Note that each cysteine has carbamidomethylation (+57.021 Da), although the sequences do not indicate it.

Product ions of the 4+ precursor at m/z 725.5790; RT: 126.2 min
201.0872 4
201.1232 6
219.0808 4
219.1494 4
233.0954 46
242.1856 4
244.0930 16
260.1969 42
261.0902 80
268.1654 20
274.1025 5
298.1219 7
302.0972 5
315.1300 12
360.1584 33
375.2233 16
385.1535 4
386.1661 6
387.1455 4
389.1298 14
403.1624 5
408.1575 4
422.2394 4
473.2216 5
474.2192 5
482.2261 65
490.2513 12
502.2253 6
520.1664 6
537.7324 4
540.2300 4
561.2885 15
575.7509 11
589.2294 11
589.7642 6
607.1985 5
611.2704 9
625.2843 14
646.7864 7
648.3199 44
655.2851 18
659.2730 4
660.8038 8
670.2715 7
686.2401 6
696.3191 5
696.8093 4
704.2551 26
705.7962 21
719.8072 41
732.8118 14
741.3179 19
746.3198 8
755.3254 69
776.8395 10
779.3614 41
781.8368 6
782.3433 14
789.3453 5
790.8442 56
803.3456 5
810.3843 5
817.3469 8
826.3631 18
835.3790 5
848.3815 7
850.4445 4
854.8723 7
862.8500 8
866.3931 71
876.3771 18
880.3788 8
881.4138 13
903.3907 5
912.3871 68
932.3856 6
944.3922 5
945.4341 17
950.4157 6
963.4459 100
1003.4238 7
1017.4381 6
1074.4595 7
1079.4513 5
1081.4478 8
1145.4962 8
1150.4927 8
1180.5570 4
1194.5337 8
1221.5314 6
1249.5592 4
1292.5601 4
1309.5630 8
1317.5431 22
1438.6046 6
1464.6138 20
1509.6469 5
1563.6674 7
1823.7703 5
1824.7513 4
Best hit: no peptide assigned
Neutral mass: 2898.287 Da

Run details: Species listed for the study: Caenorhabditis elegans and Homo sapiens. The digesting enzyme was trypsin. Instrument: Q Exactive HF (fragmentation by HCD).